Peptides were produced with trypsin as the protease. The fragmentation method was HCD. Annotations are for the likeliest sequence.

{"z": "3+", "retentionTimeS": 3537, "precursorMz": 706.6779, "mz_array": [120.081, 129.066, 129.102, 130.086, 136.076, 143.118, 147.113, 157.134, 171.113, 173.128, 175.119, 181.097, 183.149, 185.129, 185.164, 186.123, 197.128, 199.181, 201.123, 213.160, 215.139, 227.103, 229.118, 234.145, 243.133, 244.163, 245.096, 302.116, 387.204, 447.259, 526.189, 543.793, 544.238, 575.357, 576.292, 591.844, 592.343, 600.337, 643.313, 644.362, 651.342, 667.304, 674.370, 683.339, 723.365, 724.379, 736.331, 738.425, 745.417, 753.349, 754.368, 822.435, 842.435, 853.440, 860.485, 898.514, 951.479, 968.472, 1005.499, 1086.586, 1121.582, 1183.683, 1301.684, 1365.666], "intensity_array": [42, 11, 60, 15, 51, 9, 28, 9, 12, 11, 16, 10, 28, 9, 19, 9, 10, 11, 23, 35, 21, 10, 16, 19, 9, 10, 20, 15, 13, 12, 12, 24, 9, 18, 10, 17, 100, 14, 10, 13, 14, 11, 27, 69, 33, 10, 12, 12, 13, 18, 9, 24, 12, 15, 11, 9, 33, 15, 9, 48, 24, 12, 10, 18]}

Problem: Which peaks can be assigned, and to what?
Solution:
- y1 +K, 147.113
- y2 +S, 234.145
- y4 +NV, 447.259
- y5 +E, 576.292
- y6 +F, 723.365
- y7 +V, 822.435
- y8 +E, 951.479
- y10 +GL, 1121.582
- y12 +PM[+15.9949], 1365.666
- y12^2+, 683.339
- b2 +GA, 129.066
- b8, 753.349
- y1-H2O, 129.102
- y1-NH3, 130.086
- y12-CH4SO^2+, 651.342
- b6-NH3, 526.189
- b8-NH3, 736.331
- internal-PM[+15.9949]G, 302.116
- internal-PM[+15.9949]GLEV, 643.313
- immonium F, 120.081

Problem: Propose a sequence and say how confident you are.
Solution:
- GADNGQPIPM[+15.9949]GLEVFENVSK 99%

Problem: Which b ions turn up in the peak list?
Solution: b2 and b8.

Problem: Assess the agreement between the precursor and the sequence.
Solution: The calculated value is m/z 706.6772, and the resulting error is +0.9 ppm.

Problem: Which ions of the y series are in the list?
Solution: y1, y2, y4, y5, y6, y7, y8, y10 and y12.